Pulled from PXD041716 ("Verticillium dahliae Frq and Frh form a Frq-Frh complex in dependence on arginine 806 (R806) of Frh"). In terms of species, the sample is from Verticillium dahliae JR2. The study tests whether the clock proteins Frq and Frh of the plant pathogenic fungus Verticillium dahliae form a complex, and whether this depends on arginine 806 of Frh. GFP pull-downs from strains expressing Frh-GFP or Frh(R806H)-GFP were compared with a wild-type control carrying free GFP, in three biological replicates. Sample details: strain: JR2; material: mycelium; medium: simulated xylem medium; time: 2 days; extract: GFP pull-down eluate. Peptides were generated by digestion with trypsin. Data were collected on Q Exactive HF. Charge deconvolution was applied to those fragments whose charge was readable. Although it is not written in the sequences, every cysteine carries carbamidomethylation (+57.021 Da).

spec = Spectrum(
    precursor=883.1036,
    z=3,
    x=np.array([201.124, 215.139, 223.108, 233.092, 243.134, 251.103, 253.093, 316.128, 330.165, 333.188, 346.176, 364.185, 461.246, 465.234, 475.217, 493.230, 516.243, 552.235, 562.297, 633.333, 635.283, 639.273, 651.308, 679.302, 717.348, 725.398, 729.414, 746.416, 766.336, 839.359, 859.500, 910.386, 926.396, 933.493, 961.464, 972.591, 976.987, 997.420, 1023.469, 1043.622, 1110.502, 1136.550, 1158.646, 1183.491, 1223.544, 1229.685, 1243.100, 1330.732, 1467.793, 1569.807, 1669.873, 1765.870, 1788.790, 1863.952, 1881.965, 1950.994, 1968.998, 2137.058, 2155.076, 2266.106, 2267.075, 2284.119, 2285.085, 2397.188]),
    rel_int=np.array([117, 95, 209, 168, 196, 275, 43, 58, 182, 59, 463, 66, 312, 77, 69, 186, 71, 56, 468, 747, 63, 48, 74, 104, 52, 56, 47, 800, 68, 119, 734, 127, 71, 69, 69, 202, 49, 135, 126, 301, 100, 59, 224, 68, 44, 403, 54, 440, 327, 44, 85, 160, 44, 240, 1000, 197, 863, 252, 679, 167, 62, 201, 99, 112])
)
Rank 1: YSLEWSPDTTHTADAIILATGASAR, 0.99
Molecular formula: C116H179N31O40; Matched intensity: 86%; From protein: Thioredoxin reductase (BJF96_g856, A0A2J8EZ65); Protein's organism: Verticillium dahliae; Measured neutral mass: 2646.289 Da; Order not fixed by the main ion series: Y1-S2, P7-D8, G21-A22, S23-R25
Fragment ions:
333.188: y3
461.246: y5
562.297: y6
633.333: y7
746.416: y8
859.500: y9
972.591: y10
1043.622: y11
1158.646: y12
1229.685: y13
1330.732: y14
1467.793: y15
1669.873: y17
1881.965: y19
1968.998: y20
2155.076: y21
2284.119: y22
2397.188: y23
251.103: b2
364.185: b3
493.230: b4
679.302: b5
766.336: b6
725.398: y15-H2O^2
1863.952: y19-H2O
1950.994: y20-H2O
2137.058: y21-H2O
2266.106: y22-H2O
2267.075: y22-NH3
233.092: b2-H2O
346.176: b3-H2O
475.217: b4-H2O
223.108: a2
465.234: a4
201.124: int. SL
215.139: int. LE-CO
243.134: int. LE
316.128: int. EW
330.165: int. SLE
516.243: int. SLEW